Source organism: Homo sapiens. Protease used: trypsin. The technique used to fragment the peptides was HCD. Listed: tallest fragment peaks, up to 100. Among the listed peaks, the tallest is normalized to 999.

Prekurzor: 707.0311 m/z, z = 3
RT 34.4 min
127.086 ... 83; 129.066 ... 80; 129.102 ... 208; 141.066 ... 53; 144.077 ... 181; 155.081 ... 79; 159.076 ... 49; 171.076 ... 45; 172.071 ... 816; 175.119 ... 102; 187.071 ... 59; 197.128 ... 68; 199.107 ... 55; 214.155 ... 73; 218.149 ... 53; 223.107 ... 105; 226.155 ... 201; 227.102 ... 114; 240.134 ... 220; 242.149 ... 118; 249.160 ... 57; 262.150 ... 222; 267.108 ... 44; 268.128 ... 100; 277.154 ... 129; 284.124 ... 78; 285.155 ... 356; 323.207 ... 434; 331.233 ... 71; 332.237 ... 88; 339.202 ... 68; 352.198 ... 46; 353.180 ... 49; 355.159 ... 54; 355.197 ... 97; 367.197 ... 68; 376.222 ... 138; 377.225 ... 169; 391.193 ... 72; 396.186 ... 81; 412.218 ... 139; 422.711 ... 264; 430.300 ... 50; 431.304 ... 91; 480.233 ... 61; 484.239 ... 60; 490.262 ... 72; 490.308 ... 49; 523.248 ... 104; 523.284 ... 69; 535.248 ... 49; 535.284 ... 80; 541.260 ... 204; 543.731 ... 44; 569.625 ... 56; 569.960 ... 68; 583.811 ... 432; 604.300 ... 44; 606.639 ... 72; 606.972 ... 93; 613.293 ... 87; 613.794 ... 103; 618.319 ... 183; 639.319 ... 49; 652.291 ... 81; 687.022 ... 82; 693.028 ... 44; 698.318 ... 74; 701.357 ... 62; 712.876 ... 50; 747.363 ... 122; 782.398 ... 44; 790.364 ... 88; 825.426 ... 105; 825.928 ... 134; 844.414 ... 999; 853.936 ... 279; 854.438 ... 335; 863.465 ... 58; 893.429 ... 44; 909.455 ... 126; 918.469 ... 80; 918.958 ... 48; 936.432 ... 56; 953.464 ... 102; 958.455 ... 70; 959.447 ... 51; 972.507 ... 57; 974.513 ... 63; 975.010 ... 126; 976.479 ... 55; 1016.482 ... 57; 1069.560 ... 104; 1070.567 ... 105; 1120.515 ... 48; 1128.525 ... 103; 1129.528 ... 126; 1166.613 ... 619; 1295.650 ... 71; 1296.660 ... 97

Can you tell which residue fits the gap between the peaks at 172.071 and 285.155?
The two peaks differ by 113.084; this matches leucine or isoleucine (L/I), residue mass 113.084.

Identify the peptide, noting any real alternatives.
[Carbamyl]-QLQGPEKEPPKPEQVESR
Conf.: 0.99

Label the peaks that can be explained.
127.086 GP-CO internal; 144.077 a(1); 155.081 GP internal; 172.071 b(1); 175.119 y(1); 199.107 PE-CO internal; 214.155 LQ-CO internal; 226.155 PK internal; 227.102 PE internal; 242.149 LQ internal; 262.150 y(2); 268.128 b(2)-NH3; 284.124 GPE internal; 285.155 b(2); 323.207 PPK internal; 355.159 PEQ internal; 355.197 PEK internal; 391.193 y(3); 396.186 b(3)-NH3; 412.218 GPEK internal; 422.711 y(7)^2; 484.239 PEKE internal; 490.262 y(4); 535.284 y(9)^2; 569.625 y(15)^3; 569.960 y(15)^3 isotope; 583.811 y(10)^2; 618.319 y(5); 701.357 parent-NH3^3; 747.363 y(6); 825.426 y(14)^2; 825.928 y(14)^2 isotope; 844.414 y(7); 853.936 y(15)^2; 854.438 y(15)^2 isotope; 909.455 y(16)-NH3^2; 936.432 b(8)-NH3; 953.464 b(8); 972.507 y(8); 974.513 y(17)^2; 975.010 y(17)^2 isotope; 1069.560 y(9); 1070.567 y(9) isotope; 1166.613 y(10); 1295.650 y(11); 1296.660 y(11) isotope